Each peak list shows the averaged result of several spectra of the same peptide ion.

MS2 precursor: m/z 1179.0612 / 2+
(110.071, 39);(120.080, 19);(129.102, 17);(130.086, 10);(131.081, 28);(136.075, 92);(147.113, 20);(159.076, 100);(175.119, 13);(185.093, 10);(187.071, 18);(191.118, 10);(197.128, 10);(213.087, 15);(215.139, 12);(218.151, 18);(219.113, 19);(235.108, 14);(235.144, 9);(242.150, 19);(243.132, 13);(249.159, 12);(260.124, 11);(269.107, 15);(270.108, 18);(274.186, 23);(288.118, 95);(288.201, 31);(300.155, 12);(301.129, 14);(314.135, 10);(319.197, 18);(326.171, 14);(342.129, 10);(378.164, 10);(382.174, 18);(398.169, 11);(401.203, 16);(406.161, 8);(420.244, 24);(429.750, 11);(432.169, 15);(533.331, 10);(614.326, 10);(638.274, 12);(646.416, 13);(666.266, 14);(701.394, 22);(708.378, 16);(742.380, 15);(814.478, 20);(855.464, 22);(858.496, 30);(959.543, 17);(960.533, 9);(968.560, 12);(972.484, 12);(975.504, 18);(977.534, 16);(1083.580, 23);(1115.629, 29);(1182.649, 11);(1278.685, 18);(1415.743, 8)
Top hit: TGELYAC(+57.02)M(+15.99)HYGVTPDLLTTAK (confidence 0.99)
Ion assignments: 159.08 is b2, 288.12 is b3, 136.08 is imm. Y, 110.07 is imm. H, 858.50 is y8, 1115.63 is y11, 131.08 is a2, 420.24 is y4, 147.11 is y1, 1278.69 is y12, 218.15 is y2, 187.07 is internal GE, 319.20 is y3, 270.11 is b3-H2O, 129.10 is y1-H2O, 959.54 is y9, 708.38 is y13++, 401.20 is b4, 213.09 is internal PD, 326.17 is internal PDL, 235.11 is internal YA, 301.13 is internal HY, 243.13 is internal EL, 646.42 is y6, 300.16 is internal GEL, 215.14 is internal LT, 260.12 is a3, 197.13 is internal LT-H2O, 185.09 is internal PD-CO, 130.09 is y1-NH3, 314.14 is internal TPD, 533.33 is y5, 960.53 is y9 isotope, 1415.74 is y13

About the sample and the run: Origin (species): Escherichia coli. Spectra were acquired by HCD fragmentation.